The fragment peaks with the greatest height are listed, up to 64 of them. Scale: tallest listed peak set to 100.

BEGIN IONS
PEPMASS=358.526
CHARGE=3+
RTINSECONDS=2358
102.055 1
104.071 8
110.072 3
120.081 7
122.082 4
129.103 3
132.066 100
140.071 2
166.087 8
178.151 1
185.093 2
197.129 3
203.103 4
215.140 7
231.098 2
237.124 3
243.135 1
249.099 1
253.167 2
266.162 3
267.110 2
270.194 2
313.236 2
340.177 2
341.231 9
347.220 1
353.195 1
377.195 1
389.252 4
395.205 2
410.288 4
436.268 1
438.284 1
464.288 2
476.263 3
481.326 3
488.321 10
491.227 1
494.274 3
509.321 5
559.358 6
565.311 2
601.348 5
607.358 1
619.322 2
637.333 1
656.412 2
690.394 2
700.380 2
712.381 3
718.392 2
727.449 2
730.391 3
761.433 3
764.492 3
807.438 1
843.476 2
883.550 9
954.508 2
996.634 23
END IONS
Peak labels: 102.055 = E immonium | 110.072 = H immonium | 120.081 = F immonium | 166.087 = y(1) | 203.103 = a(2) | 231.098 = b(2) | 237.124 = y(2) | 464.288 = y(4) | 601.348 = y(5) | 712.381 = y(6)-H2O | 730.391 = y(6) | 843.476 = y(7) | 954.508 = y(8)-H2O
Assignment: TEIEHKVAF
Certainty: 99%
Monoisotopic mass: 1072.5553 Da
Explained intensity: 16%
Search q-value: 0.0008
Protein's organism: Homo sapiens
Precursor neutral mass: 1072.556 Da
Residues whose order the peaks leave open: T1-E2, K6-V7

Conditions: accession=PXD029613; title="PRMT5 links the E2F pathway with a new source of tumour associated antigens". Sample source (organism): Homo sapiens. Sample conditions: strain: HCT116; material: colon cancer cells. Enzyme: none (no digestion step). Measurements were performed with Orbitrap Fusion Lumos as the instrument.